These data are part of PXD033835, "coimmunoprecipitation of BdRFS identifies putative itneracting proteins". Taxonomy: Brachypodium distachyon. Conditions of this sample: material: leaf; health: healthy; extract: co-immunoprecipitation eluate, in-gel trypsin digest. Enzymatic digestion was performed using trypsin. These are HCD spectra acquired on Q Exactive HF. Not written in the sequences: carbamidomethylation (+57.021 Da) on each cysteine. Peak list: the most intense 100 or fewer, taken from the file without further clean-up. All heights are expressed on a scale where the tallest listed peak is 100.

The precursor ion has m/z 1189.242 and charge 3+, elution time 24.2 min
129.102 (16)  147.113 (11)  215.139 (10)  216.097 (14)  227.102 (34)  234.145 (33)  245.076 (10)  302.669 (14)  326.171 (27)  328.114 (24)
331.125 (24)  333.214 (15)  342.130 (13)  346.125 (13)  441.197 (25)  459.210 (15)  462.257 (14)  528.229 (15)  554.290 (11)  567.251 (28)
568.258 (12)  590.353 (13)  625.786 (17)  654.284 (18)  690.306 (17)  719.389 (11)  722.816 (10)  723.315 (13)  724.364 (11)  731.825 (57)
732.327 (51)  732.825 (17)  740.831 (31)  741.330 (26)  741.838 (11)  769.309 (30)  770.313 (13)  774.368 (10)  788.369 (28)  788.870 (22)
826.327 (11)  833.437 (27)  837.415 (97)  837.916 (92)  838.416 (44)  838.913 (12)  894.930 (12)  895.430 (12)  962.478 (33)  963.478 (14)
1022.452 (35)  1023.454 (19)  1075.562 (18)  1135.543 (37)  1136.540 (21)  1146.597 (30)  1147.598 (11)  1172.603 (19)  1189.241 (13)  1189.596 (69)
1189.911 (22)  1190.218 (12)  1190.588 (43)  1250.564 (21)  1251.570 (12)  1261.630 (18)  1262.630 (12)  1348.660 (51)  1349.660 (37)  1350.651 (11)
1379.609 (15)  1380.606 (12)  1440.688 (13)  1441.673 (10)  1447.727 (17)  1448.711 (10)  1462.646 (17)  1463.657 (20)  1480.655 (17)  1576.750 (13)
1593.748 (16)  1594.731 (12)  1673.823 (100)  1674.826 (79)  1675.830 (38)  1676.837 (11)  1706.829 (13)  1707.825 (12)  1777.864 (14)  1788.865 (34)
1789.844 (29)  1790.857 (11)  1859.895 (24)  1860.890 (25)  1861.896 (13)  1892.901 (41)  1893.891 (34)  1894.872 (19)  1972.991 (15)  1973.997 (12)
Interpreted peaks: 147.113 = y1 +K, 234.145 = y2 +S, 333.214 = y3 +V, 462.257 = y4 +E, 590.353 = y5 +K, 719.389 = y6 +E, 833.437 = y7 +N, 962.478 = y8 +E, 1075.562 = y9 +I, 1146.597 = y10 +A, 1261.630 = y11 +D, 1348.660 = y12 +S, 1447.727 = y13 +V, 724.364 = y13++, 1673.823 = y15 +PE, 837.415 = y15++, 1788.865 = y16 +D, 894.930 = y16++, 1859.895 = y17 +A, 1972.991 = y18 +L, 216.097 = b2 +SQ, 331.125 = b3 +D, 567.251 = b5 +VH, 654.284 = b6 +S, 769.309 = b7 +N[+0.9840], 826.327 = b8 +G, 1022.452 = b10 +PV, 1135.543 = b11 +L, 1250.564 = b12 +D, 625.786 = b12++, 1379.609 = b13 +E, 690.306 = b13++, 1480.655 = b14 +T, 740.831 = b14++, 1593.748 = b15 +I, 1706.829 = b16 +L, 1777.864 = b17 +A, 1892.901 = b18 +D, 129.102 = y1-H2O, 1462.646 = b14-H2O, 731.825 = b14-H2O++, 788.369 = b15-H2O++, 1189.241 = prec+++, 215.139 = int. TI, 227.102 = int. PE, 245.076 = int. DE, 326.171 = int. PEV, 328.114 = int. DET-H2O, 342.130 = int. DPE, 346.125 = int. DET, 441.197 = int. DPEV, 459.210 = int. LDET, 528.229 = int. PEVSD, 568.258 = b5 iso1, 732.327 = b14-H2O++ iso1, 732.825 = b14-H2O++ iso2, 741.330 = b14++ iso1, 741.838 = b14++ iso2, 770.313 = b7 iso1, 788.870 = b15-H2O++ iso1, 837.916 = y15++ iso1, 838.416 = y15++ iso2, 838.913 = y15++ iso3, 895.430 = y16++ iso1, 963.478 = y8 iso1, 1023.454 = b10 iso1, 1136.540 = b11 iso1, 1147.598 = y10 iso1, 1251.570 = b12 iso1, 1262.630 = y11 iso1, 1349.660 = y12 iso1, 1380.606 = b13 iso1, 1463.657 = b14-H2O iso1, 1674.826 = y15 iso1, 1675.830 = y15 iso2, 1676.837 = y15 iso3, 1707.825 = b16 iso1, 1860.890 = y17 iso1, 1861.896 = y17 iso2, 1893.891 = b18 iso1, 1973.997 = y18 iso1
Peptide matches: {"SQDVHSN[+0.9840]GPVLDETILADPEVSDAIENEKEVSK": "99%"}
Mods: deamidation on N7; Elemental formula: C150H241N39O61; Share of listed intensity explained: 85%; Cleavages seen: 28 of 32; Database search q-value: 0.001; Protein: glutamate synthase (ferredoxin) (LOC100827937, I1GRK9); Residues: 1321-1353; Precursor neutral mass: 3564.704 Da